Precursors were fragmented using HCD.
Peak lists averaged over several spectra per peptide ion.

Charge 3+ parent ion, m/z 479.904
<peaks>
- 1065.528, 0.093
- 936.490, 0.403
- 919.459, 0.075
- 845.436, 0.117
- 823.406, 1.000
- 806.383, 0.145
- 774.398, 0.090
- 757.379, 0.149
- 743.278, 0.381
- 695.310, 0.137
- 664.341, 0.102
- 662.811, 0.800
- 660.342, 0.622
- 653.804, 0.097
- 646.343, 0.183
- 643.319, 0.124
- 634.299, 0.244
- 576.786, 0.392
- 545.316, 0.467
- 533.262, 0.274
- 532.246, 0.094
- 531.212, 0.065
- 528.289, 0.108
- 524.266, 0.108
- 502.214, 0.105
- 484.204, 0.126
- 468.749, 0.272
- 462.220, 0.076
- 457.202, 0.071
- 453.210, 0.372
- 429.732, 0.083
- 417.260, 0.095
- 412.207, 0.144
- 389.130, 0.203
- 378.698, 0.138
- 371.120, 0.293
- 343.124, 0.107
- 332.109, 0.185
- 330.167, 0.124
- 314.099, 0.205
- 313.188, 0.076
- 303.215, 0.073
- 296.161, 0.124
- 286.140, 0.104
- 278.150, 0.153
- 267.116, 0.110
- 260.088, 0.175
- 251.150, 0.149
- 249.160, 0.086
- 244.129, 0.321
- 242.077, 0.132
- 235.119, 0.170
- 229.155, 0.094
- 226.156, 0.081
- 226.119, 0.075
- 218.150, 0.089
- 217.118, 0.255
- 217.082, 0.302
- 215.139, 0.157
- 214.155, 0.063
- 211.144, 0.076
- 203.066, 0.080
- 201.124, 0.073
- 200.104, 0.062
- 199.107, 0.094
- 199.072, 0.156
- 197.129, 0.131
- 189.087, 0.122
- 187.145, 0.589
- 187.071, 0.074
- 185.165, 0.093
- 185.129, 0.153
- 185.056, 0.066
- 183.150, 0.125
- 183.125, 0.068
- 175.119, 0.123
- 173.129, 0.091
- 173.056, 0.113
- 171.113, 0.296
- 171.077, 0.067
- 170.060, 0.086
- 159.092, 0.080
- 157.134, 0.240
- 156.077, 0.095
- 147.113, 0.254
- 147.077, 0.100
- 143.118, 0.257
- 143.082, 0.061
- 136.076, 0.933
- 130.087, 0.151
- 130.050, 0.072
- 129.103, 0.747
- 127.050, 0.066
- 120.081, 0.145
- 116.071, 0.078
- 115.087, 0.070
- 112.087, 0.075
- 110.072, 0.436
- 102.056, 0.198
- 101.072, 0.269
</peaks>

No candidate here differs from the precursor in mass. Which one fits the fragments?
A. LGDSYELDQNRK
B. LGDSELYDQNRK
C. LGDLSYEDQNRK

Option: B; peptide: LGDSELYDQNRK. b and y ions matched in the spectrum: 12 for A, 16 for B and 10 for C.

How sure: secure
Fragment ions:
mz,ion
101.072,immonium Q
102.056,immonium E
112.087,immonium R-NH3
129.103,y1-H2O
130.087,y1-NH3
136.076,immonium Y
143.118,a2
147.113,y1
171.113,b2
173.056,internal GD
185.056,internal DS-H2O
189.087,internal SE-CO
199.072,internal SE-H2O
203.066,internal DS
217.082,internal SE
242.077,internal GDS-H2O
260.088,internal GDS
286.140,b3
303.215,y2
314.099,internal DSE-H2O
330.167,internal SEL
332.109,internal DSE
389.130,internal GDSE
412.207,y6++
417.260,y3
468.749,y7++
484.204,b5-H2O
502.214,b5
524.266,y8-H2O++
528.289,y4-NH3
545.316,y4
576.786,y9++
634.299,y10++
643.319,y5-NH3
653.804,y11-H2O++
660.342,y5
662.811,y11++
806.383,y6-NH3
823.406,y6
919.459,y7-NH3
936.490,y7
1065.528,y8